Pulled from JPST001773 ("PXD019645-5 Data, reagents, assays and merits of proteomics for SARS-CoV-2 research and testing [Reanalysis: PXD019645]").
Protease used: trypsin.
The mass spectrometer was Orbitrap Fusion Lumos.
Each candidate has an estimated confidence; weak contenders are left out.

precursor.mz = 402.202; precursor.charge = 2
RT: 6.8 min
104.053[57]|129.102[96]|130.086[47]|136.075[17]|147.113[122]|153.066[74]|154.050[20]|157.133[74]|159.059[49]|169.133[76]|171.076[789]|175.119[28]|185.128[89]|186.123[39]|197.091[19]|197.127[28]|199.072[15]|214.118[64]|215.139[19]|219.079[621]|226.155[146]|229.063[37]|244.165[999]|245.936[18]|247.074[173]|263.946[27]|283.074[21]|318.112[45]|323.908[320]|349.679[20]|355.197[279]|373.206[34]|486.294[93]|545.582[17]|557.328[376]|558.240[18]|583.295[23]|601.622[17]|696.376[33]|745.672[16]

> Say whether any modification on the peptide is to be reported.
No modifications to list.

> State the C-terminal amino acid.
Lysine (K)

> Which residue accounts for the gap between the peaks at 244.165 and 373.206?
The residue mass of glutamate (E) is 129.043, which matches the gap of 129.041.

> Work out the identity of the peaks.
y1 +K (147.113), y2 +P (244.165), y3 +E (373.206), y4 +L (486.294), y5 +A (557.328), b2 +DM (247.074), b3 +A (318.112), y1-H2O (129.102), y1-NH3 (130.086), y2-H2O (226.155), y3-H2O (355.197), b2-H2O (229.063), a2 (219.079), internal-AL-CO (157.133), internal-AL (185.128), Imm-M (104.053)

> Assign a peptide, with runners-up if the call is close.
DMALEPK, 99%

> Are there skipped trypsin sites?
None present.

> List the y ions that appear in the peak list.
y1, y2, y3, y4 and y5.

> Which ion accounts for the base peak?
m/z 244.165 represents y2, namely the last 2 residues (PK), charge 1+.